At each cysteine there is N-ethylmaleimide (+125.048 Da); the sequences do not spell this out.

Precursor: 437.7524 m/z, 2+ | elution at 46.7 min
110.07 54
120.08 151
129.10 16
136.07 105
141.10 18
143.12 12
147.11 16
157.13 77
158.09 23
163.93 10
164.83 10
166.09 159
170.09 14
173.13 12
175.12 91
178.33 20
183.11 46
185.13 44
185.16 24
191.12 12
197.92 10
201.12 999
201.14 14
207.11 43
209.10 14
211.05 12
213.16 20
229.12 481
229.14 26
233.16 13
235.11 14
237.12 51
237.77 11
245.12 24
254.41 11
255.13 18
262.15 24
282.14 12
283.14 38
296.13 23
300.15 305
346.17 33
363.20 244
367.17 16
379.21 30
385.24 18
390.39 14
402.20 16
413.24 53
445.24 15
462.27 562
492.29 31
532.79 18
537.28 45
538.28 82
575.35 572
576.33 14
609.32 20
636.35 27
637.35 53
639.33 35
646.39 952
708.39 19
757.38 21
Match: DLALVTSR
Posterior probability: 99%
Mods: none
Calculated monoisotopic mass: 873.4920 Da
Share of listed intensity explained: 77%
Cleavages seen: 6 of 7
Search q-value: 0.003
Neutral mass: 873.490 Da
Cleavage: one end was not made by the enzyme
Assigned peaks: 175.12 (y1), 262.15 (y2), 363.20 (y3), 462.27 (y4), 575.35 (y5), 646.39 (y6), 229.12 (b2), 300.15 (b3), 413.24 (b4), 158.09 (y1-17), 245.12 (y2-17), 346.17 (y3-17), 445.24 (y4-17), 282.14 (b3-18), 201.12 (a2), 385.24 (a4), 157.13 (int(LA-28)), 185.13 (int(LA)), 185.16 (int(LV-28)), 213.16 (int(LV))

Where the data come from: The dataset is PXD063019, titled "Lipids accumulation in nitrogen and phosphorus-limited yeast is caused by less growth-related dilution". The study's record names Yarrowia lipolytica and Rhodotorula toruloides. Sample conditions: strain: IFO0880; material: cells; method: label-free data-dependent acquisition, Orbitrap Fusion Lumos. Enzyme used for proteolysis: trypsin. Fragmentation method: HCD.